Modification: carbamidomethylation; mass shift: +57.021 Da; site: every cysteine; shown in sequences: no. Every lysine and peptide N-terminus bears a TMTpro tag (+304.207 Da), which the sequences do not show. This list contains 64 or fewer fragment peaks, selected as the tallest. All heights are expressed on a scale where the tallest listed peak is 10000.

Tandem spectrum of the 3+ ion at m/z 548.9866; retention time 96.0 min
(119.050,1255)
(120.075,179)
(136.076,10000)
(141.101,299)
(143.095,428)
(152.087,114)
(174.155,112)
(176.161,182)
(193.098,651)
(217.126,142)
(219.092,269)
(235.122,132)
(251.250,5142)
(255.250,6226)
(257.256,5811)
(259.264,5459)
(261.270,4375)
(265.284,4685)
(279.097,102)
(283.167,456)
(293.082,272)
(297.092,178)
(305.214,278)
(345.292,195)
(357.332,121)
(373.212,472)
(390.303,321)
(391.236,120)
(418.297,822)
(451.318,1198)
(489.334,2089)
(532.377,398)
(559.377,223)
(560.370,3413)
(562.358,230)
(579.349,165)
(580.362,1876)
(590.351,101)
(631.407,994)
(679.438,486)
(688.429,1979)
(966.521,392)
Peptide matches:
- LAAAGYDVEK, probability 99%
Precursor error: +0.0 ppm | Intensity explained: 38% | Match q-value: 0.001 | Measured neutral mass: 1643.938 Da | Cleavage: one end was not made by the enzyme | Residues the ladder does not order: Y6-D7
Matched peaks: 136.08 is imm. Y | 305.21 is whole tag | 390.30 is a1 | 418.30 is b1 | 451.32 is y1 | 489.33 is b2 | 532.38 is a3 | 560.37 is b3 | 580.36 is y2 | 631.41 is b4 | 688.43 is b5 | 966.52 is b7

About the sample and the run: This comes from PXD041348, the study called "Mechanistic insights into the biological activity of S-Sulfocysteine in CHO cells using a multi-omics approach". Taxonomy: Cricetulus griseus. Experimental condition: run type: fraction series; strain: CHO-K1 GS; material: cells; extract: tryptic peptides, high pH reversed-phase fraction; fraction: fraction 2. The digestion used trypsin. The spectra were recorded on timsTOF Pro.